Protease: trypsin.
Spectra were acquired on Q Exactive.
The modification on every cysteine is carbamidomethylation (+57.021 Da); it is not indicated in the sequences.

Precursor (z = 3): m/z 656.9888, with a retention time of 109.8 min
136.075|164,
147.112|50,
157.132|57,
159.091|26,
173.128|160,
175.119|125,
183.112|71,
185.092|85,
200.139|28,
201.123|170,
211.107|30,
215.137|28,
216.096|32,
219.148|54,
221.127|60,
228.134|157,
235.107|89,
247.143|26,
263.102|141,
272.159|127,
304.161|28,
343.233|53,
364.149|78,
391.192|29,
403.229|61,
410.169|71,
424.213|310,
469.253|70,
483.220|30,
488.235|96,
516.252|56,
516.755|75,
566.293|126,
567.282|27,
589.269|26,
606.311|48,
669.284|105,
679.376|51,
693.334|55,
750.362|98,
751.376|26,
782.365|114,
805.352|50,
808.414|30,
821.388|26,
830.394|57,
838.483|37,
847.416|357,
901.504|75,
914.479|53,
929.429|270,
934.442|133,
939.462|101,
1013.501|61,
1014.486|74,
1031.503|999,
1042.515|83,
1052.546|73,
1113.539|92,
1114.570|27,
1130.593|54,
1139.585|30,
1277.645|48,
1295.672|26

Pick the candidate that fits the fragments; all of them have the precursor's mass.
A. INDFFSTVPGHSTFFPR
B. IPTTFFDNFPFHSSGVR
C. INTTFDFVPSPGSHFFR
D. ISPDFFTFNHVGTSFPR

It's C: INTTFDFVPSPGSHFFR. Matches among the b and y ions: 2 for A, 1 for B, 12 for C and 3 for D.

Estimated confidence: 0.99
Assigned peaks: 175.12 is y(1), 185.09 is int. PS, 200.14 is a(2), 211.11 is b(2)-NH3, 216.10 is int. NT, 219.15 is int. FV-CO, 228.13 is b(2), 235.11 is int. FD-CO, 247.14 is int. FV, 263.10 is int. FD, 364.15 is int. TFD, 410.17 is int. FDF, 424.21 is y(7)++, 469.25 is y(3), 516.25 is y(9)++, 606.31 is y(4), 693.33 is y(5), 750.36 is y(6), 821.39 is b(7)-H2O, 830.39 is y(7)-NH3, 847.42 is y(7), 934.44 is y(8), 1013.50 is y(9)-H2O, 1014.49 is y(9)-NH3, 1031.50 is y(9), 1113.54 is y(10)-NH3, 1277.65 is y(11)